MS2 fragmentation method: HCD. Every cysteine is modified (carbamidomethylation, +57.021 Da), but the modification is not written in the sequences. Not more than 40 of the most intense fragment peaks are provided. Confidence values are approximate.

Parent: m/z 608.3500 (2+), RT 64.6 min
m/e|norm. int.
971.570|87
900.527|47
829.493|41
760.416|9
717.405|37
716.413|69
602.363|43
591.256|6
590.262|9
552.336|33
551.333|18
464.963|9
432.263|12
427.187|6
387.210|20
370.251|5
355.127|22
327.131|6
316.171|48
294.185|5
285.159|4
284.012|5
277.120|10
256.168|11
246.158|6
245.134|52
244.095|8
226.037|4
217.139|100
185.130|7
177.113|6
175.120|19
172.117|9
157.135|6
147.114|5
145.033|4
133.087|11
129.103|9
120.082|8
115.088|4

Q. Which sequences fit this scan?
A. MLAALNGLSVAR (99%)

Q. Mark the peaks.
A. 157.135 (internal-LA-CO), 175.120 (y1), 185.130 (internal-LA), 217.139 (a2), 245.134 (b2), 246.158 (y2), 256.168 (internal-LAA), 285.159 (internal-LNG), 316.171 (b3), 387.210 (b4), 432.263 (y4), 602.363 (y6), 716.413 (y7), 829.493 (y8), 900.527 (y9), 971.570 (y10)

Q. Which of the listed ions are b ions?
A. b2, b3 and b4.